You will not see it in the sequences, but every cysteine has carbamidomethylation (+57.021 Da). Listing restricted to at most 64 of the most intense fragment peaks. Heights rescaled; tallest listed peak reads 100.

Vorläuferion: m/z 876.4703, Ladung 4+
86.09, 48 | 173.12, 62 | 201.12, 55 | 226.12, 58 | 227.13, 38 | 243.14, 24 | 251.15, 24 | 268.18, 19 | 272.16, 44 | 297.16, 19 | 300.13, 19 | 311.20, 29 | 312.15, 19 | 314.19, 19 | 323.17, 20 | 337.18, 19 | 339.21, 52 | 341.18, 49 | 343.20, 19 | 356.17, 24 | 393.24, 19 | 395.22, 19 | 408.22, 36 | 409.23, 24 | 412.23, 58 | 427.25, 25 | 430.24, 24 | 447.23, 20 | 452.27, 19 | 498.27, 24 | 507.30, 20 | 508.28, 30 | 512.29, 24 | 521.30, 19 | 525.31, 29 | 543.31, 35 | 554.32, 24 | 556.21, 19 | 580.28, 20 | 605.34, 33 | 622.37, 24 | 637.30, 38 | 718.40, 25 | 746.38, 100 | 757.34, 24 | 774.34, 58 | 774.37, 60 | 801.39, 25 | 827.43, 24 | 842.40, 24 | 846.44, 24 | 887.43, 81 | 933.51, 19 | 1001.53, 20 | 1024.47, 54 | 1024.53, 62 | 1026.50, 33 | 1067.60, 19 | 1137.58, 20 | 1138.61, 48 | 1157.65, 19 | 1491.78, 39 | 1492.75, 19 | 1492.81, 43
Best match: SLASALPGALSITALCTALAEPAWLHIHGGTCSR
P(correct): 90%
Other possibilities: none found
Modified residues: only the fixed ones; Elemental formula: C153H248N44O46S2; Precursor mass error: +18.8 ppm; Bonds covered: 11 of 33; Source protein: Transmembrane protein 127 (TMEM127, O75204); Protein positions: 30-63; Species: Homo sapiens; Precursor neutral mass: 3501.852 Da; Order taken from the database: S1-L2, S4-A5, P7-E21, P22-W24, G30-R34
Identified fragments: 746.38 (y13++), 887.43 (y8), 173.12 (a2), 1024.53 (y9), 774.37 (y7), 412.23 (b5-H2O), 201.12 (b2), 341.18 (b4-H2O), 86.09 (imm. L/I), 272.16 (b3), 1491.78 (y13), 637.30 (y6), 543.31 (b6), 525.31 (b6-H2O), 622.37 (b7-H2O), 757.34 (y7-NH3), 430.24 (b5), 580.28 (y5), 1137.58 (y10), 1492.75 (y13 iso1)

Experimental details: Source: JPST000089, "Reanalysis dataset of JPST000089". Origin (species): Homo sapiens. Sample conditions: strain: TIG-120; material: dermal fibroblast cells. Digest: trypsin. Instrument | TripleTOF 5600. MS2 resolution: low (0.5 m/z tolerance).